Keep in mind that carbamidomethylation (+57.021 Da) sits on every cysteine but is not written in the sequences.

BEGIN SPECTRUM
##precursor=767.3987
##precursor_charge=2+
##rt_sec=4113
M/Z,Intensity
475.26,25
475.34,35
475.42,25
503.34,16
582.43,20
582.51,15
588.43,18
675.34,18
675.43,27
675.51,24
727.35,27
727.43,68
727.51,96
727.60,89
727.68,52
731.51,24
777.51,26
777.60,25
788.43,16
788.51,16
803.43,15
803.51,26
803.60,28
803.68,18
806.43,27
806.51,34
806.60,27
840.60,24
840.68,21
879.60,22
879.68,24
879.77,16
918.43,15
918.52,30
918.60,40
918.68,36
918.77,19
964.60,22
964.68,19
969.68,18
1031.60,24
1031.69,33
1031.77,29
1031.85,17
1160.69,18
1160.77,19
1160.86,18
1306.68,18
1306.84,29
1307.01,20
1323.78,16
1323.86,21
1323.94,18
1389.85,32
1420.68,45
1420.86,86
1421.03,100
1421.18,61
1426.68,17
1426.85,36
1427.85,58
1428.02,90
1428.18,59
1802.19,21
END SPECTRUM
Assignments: 475.34 -> y4; 503.34 -> b4; 588.43 -> y5; 675.43 -> y6; 731.51 -> b6; 803.60 -> y7; 918.60 -> y8; 1031.69 -> y9; 1160.77 -> y10; 1306.84 -> y11-NH3; 1323.86 -> y11; 1421.03 -> y12
Best match: IPYELDQSISVNR, probable, 90%
Modifications: none | Molecular formula: C67H108N18O23 | Error: -0.4 ppm | Bonds covered: 9 of 12 | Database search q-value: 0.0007 | Neutral mass: 1532.783 Da

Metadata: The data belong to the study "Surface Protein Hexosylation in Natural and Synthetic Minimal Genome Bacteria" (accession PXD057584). The study's record names Mycoplasmoides genitalium G37 and Mycoplasma mycoides subsp. capri str. GM12. Experimental condition: strain: JCVI-Syn3A; material: membrane-enriched cell fraction; genotype: synthetic minimal genome; medium: SP4 medium with 3 mg/mL maltose; time: stationary phase; extract: trypsin/Lys-C digest, C18 cleanup. Enzyme used for proteolysis: trypsin. Tandem mass spectra were obtained on LTQ Orbitrap Velos Pro. Fragments were measured at unit resolution, so match them within 0.5 m/z.